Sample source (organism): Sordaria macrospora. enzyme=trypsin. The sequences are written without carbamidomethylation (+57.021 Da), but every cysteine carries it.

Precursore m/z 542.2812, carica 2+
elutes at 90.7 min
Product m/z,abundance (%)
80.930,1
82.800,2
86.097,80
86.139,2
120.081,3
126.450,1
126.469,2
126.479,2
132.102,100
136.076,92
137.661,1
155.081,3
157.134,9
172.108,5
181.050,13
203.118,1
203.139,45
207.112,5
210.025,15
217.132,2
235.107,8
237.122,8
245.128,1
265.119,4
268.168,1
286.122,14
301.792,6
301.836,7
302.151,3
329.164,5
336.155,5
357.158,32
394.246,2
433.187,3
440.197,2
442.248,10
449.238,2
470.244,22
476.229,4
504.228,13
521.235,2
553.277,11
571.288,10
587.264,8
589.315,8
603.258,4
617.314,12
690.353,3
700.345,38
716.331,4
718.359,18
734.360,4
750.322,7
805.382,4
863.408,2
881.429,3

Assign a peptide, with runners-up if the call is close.
#1 FPGMAITYAL (confident, 99%)

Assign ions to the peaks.
132.102 (y1), 203.139 (y2), 245.128 (b2), 302.151 (b3), 433.187 (b4), 504.228 (b5), 617.314 (b6), 718.359 (b7), 881.429 (b8), 449.238 (y4-18), 700.345 (b7-18), 863.408 (b8-18), 217.132 (a2), 476.229 (a5), 589.315 (a6), 155.081 (int(PG)), 207.112 (int(YA-28)), 235.107 (int(YA)), 237.122 (int(TY-28)), 265.119 (int(TY)), 286.122 (int(PGM)), 336.155 (int(TYA)), 357.158 (int(PGMA)), 470.244 (int(PGMAI)), 571.288 (int(PGMAIT)), 86.097 (immonium L/I), 120.081 (immonium F), 136.076 (immonium Y)

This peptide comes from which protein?
fumarate reductase (NADH) (SMACR_05782, A0A8S8ZKZ3), residues 129 to 138.

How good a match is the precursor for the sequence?
Expected m/z 542.2808; deviation +0.7 ppm.

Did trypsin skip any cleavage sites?
The peptide contains none.

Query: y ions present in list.
y1 and y2.